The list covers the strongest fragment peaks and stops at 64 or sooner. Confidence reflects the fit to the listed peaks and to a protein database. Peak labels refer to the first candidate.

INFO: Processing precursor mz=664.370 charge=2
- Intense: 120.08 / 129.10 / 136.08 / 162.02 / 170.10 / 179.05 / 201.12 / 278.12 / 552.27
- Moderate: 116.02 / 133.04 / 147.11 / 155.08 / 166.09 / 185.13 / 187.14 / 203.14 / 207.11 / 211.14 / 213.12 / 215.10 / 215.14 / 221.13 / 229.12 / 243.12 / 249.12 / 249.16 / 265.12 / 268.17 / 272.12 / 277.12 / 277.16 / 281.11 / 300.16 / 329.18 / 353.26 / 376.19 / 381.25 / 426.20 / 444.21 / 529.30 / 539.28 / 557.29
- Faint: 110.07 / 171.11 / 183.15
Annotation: y_1 at 179.05; y_2 at 278.12; b_2 at 229.12; b_3 at 300.16; b_5 at 444.21; b_6 at 557.29; b_5-H2O at 426.20; b_6-H2O at 539.28; a_2 at 201.12; a_6 at 529.30; int(IGP) at 268.17; int(IASG) at 329.18; int(LIGP) at 381.25; imm C(cam) at 133.04
Leading candidate: DIASGLIGPLIVC(cam) (prob. 0.99)
Calculated monoisotopic mass: 1326.7217 Da
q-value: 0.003
Source protein: Ceruloplasmin (CP, F6PQ46)
Protein's organism: Equus caballus
Peptide ends: one end was not made by the enzyme
Stretches of unproven order: D1-I2, S4-G5, I7-I11

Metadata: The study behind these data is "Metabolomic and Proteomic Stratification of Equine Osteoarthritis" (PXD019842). Taxon: Equus caballus. Experimental condition: material: synovial fluid; extract: ProteoMiner depleted. The protease used was trypsin. Acquisition instrument: Q Exactive.